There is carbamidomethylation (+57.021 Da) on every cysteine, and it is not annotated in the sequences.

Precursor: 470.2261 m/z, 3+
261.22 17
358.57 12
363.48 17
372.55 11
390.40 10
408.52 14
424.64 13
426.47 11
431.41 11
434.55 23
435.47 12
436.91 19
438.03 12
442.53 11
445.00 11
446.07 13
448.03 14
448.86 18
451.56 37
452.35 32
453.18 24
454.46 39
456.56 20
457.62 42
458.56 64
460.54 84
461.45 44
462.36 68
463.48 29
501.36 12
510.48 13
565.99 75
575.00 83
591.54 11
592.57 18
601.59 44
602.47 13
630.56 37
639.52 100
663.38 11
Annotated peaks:
y3 +SEK 363.48
y4 +V 462.36
y8^2 446.07
y9^2 +E 510.48
y10^2 +E 575.00
y11^2 +E 639.52
b2 +ME 261.22
b3 +E 390.40
y4 M+1 463.48
Putative IDs:
1. MEEEKNSVVSEK | near certain
Modified residues: none | Calculated monoisotopic mass: 1407.6552 Da | Mass error: +0.9 ppm | Explained intensity: 30% | Bonds covered: 6 of 11 | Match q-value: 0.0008 | Observed mass: 1407.656 Da | Residues the ladder does not order: K5-V8, S10-K12

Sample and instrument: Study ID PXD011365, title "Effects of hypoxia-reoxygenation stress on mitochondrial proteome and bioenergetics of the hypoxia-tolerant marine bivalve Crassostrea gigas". The sample derives from Magallana gigas. The sample: material: gill mitochondria; extract: phosphoprotein-enriched mitochondrial proteins. Digestion enzyme: trypsin. Fragment masses are of low resolution, good to about 0.5 m/z.